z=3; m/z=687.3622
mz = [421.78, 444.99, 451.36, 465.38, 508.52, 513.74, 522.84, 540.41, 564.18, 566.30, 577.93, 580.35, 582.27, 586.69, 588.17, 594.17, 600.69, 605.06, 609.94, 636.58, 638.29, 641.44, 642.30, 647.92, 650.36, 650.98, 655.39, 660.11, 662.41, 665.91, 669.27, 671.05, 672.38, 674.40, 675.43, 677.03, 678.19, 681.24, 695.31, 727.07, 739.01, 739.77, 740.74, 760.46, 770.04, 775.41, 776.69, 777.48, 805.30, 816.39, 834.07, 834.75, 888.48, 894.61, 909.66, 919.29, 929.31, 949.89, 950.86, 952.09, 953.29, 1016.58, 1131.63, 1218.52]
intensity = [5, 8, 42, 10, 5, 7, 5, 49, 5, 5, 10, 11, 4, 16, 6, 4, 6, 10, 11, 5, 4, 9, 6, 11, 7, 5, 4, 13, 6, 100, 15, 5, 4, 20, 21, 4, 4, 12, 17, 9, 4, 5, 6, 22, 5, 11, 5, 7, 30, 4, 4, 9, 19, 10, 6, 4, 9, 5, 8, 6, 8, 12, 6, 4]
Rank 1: (+304.21)-LEDLLQDSM(+15.99)DEK(+304.21)
Estimated confidence: confident, 99%
Modified residues: a TMTpro tag on the N-terminus, oxidation on M9 and a TMTpro tag on K12; Elemental formula: C75[13C]14H148N16[15N]4O32S; Precursor error: +0.4 ppm; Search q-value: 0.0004; Protein's organism: Homo sapiens; Measured neutral mass: 2059.065 Da; Residues whose order the peaks leave open: L1-D3
What each peak is:
- y1 +K(+304.21), 451.36
- y2 +E, 580.35
- y3 +D, 695.31
- y4^2 +M(+15.99), 421.78
- y5 +S, 929.31
- y5^2, 465.38
- y6^2 +D, 522.84
- y7^2 +Q, 586.69
- b3 +(+304.21)-LED, 662.41
- b4 +L, 775.41
- b5 +L, 888.48
- b6 +Q, 1016.58
- b7 +D, 1131.63
- b7^2, 566.30
- b8 +S, 1218.52
- b8^2, 609.94
- b11^2 +M(+15.99)DE, 805.30
- y7-H2O^2, 577.93
- b9-H2O^2, 674.40

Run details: Species of origin: Homo sapiens. Sample details: material: cultured cells; health: pancreatic ductal adenocarcinoma (KRAS mutant); extract: total peptides (global proteome); multiplexed conditions: SCH772984 1 uM vs vehicle (DMSO), 1 h and 24 h; fraction: 16. Digested with trypsin. MS/MS on Orbitrap Fusion Lumos, fragmentation by CID. Fragment masses are of low resolution, good to about 0.5 m/z.